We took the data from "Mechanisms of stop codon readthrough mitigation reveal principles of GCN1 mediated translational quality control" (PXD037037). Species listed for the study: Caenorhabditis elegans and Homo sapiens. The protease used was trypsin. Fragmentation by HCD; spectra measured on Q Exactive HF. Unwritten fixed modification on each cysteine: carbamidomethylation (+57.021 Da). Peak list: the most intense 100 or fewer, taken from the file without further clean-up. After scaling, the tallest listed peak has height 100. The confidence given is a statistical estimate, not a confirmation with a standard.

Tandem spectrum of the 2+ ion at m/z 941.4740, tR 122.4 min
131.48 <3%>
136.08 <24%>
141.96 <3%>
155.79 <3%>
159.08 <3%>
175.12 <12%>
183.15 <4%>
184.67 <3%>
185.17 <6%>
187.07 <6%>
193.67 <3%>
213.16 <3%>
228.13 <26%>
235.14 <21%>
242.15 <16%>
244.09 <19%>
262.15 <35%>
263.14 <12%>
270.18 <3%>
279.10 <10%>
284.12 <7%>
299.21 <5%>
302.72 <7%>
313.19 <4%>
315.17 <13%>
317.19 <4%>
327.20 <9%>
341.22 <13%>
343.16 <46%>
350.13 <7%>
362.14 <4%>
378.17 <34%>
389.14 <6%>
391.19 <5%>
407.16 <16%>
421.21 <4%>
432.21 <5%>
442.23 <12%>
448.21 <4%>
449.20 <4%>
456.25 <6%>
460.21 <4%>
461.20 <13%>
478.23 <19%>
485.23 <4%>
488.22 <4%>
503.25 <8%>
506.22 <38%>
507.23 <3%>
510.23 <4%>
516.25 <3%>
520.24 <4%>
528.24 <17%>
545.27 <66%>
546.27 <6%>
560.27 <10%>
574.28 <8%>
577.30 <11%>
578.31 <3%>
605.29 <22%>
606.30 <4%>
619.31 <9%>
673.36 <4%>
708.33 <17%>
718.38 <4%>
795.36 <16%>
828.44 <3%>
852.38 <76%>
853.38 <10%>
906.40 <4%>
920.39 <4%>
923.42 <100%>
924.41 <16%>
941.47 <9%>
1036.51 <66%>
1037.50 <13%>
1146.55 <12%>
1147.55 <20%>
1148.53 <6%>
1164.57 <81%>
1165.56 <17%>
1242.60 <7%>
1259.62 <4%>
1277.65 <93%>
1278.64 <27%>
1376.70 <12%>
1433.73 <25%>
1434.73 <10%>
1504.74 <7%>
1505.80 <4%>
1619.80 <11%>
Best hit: VYDAGVIQLAGSYPGESR
Reliability: 99%
Close rivals: nothing close
Elemental formula: C83H128N22O28
Mass error: +3.5 ppm
Matched intensity: 81%
Cleavages seen: 16 of 17
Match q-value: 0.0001
Protein: Transthyretin-like family protein (ttr-6, O17345)
Protein positions: 120-137
Organism: Caenorhabditis elegans
Stretches of unproven order: V1-Y2
Marked peaks: y9+ at 923.42, y12+ at 1277.65, y11+ at 1164.57, y8+ at 852.38, y5+ at 545.27, y10+ at 1036.51, internal-DAGV at 343.16, b5+ at 506.22, y2+ at 262.15, b3+ at 378.17, internal-AGV at 228.13, y14+ at 1433.73, Y immonium at 136.08, b6+ at 605.29, a2+ at 235.14, y11-NH3+ at 1147.55, a5+ at 478.23, internal-DAG at 244.09, y5-NH3+ at 528.24, y11+ isotope at 1165.56, y6+ at 708.33, y7+ at 795.36, internal-IQ at 242.15, internal-YDAG at 407.16, internal-VIQ at 341.22, y10+ isotope at 1037.50, y11-H2O+ at 1146.55, y1+ at 175.12, b2+ at 263.14, a6+ at 577.30, y16+ at 1619.80, y8+ isotope at 853.38, internal-YD at 279.10, y14+ isotope at 1434.73, parent++ at 941.47, internal-PGE at 284.12, internal-YDA at 350.13, y5+ isotope at 546.27, internal-DA at 187.07, internal-VI-CO at 185.17, y3+ at 391.19, y4+ at 448.21, b6+ isotope at 606.30, b5-H2O+ at 488.22, b7+ at 718.38, internal-QLA at 313.19, y9-NH3+ at 906.40, internal-DA-CO at 159.08, b5+ isotope at 507.23, internal-VI at 213.16